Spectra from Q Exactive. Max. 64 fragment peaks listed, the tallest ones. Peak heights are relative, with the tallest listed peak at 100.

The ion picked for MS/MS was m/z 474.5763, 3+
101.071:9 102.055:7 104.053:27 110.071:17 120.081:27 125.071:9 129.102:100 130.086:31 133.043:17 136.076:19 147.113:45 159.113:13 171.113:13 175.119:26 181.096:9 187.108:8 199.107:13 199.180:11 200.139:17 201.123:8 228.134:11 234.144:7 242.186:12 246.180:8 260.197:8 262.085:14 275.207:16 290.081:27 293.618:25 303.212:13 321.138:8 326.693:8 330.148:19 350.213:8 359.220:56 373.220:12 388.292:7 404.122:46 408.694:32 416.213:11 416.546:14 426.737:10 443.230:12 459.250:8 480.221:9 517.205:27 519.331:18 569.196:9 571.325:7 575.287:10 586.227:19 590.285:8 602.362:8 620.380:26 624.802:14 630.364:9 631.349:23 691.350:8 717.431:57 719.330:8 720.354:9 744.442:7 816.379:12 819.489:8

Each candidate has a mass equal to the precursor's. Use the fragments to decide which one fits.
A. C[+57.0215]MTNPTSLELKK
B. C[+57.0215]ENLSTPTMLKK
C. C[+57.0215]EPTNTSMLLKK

Answer B: C[+57.0215]ENLSTPTMLKK. Ion types: b and y; matched: 6 for A, 11 for B and 5 for C.

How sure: 99%
Annotated peaks:
102.06 immonium E
104.05 immonium M
129.10 y1-18
130.09 y1-17
133.04 a1
147.11 y1
171.11 TP-28 internal
181.10 TP-18 internal
199.11 TP internal
200.14 NL-28 internal
201.12 LS internal
228.13 NL internal
242.19 LK internal
262.09 a2
275.21 y2
290.08 b2
330.15 PTM internal
350.21 y6-18^2
359.22 y6^2
373.22 MLK internal
388.29 y3
404.12 b3
416.21 NLST internal
443.23 PTML internal
517.21 b4
519.33 y4
571.33 PTMLK internal
586.23 b5-18
602.36 y5-18
620.38 y5
631.35 y11^2
717.43 y6